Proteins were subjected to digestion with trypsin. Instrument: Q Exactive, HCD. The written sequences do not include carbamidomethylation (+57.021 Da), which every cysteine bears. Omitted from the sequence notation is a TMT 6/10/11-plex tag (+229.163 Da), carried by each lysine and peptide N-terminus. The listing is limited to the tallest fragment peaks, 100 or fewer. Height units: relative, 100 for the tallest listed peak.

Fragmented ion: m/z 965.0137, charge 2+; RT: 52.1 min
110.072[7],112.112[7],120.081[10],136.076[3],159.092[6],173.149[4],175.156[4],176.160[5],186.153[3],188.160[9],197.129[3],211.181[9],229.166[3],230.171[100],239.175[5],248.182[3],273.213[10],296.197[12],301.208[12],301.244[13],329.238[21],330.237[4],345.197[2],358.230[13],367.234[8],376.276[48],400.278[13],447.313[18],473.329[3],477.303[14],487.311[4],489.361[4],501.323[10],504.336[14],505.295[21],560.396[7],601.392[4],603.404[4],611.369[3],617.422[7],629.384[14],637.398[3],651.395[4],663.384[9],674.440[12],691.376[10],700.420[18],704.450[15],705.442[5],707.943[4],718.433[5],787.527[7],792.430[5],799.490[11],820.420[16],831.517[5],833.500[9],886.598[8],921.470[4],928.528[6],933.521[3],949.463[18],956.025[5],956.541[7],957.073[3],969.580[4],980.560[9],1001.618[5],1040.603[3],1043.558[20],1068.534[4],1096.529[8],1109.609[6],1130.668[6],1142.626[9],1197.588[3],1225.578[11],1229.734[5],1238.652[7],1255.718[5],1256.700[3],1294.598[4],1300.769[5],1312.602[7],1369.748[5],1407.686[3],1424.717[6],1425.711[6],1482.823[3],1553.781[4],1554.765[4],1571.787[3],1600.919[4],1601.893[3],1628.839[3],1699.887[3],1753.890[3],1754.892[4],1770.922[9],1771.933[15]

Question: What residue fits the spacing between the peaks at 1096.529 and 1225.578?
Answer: The spacing of 129.049 matches glutamate (E), whose residue mass is 129.043.

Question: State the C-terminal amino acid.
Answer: Lysine, written K.

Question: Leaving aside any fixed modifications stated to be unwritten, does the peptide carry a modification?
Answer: The answer is no.

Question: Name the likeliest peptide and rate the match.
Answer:
* AGFWEEFESLQK: high, 99%

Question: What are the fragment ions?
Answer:
imm(F)	120.081
imm(W)	159.092
intact tag	230.171
a1	273.213
b1	301.208
a2	330.237
b2	358.230
y1	376.276
a3	477.303
y2-NH3	487.311
y2	504.336
b3	505.295
y3	617.422
a4	663.384
b4	691.376
y4	704.450
a5	792.430
b5	820.420
y5	833.500
a6	921.470
b6	949.463
precursor-H2O^2	956.025
y6	980.560
a7	1068.534
b7	1096.529
y7	1109.609
a8	1197.588
b8	1225.578
y8	1238.652
b9-H2O	1294.598
b9	1312.602
b10-H2O	1407.686
y9	1424.717
b10	1425.711
y10-H2O	1553.781
y10-NH3	1554.765
y10	1571.787
y11	1628.839

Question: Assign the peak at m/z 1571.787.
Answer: That peak, m/z 1571.787, is y10: the last 10 residues (FWEEFESLQK), charge 1+.

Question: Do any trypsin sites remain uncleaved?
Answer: None were missed.

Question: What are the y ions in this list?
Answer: y1, y2, y3, y4, y5, y6, y7, y8, y9, y10 and y11.